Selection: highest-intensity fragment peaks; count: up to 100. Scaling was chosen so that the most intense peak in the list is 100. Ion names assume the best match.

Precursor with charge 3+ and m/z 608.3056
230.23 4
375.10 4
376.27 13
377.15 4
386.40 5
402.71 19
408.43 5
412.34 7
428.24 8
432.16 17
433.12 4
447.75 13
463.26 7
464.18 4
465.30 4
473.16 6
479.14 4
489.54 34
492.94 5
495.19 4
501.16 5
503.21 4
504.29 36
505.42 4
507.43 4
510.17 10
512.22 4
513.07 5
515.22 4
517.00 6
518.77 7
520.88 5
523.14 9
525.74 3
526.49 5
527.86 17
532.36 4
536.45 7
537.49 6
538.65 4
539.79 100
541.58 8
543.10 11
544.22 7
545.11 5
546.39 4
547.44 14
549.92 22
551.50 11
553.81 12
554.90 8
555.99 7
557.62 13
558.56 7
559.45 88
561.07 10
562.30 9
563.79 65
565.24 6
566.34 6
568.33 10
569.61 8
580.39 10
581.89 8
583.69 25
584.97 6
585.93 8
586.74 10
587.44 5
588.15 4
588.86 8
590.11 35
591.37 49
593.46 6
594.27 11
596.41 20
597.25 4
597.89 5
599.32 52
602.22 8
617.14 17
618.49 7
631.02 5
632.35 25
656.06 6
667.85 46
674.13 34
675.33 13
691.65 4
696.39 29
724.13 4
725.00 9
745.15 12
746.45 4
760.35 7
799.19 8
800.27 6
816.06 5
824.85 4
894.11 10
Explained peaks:
375.10: y(3) +AER
432.16: y(4) +G
617.14: y(7) +GAG
674.13: y(8) +G
745.15: y(9) +A
894.11: b(8)
504.29: b(9)^2 +L
539.79: b(10)^2 +A
632.35: b(13)^2 +AGG
667.85: b(14)^2 +A
696.39: b(15)^2 +G
725.00: b(16)^2 +G
543.10: y(6)-NH3
602.22: parent-H2O^3
433.12: y(4) iso1
Leading candidate: (+229.16)-VGS(+79.97)AGAAALAAGGAGGAER
Probability: 99%
Calculated mass: 1821.8937 Da; Mass error: +0.7 ppm; Matched intensity: 28%; Backbone bonds with an ion: 9 of 18; Protein: Cytoplasmic dynein 2 intermediate chain 2 (Dync2i2, Q5U4F6); Protein positions: 13-31; Precursor neutral mass: 1821.895 Da; Order taken from the database: V1-A8, A17-R19

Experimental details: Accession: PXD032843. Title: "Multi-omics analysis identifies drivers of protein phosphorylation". Derived from Mus musculus. The enzyme used for digestion was trypsin. Tandem mass spectra were obtained by CID. Expect fragment mass errors of up to 0.5 m/z.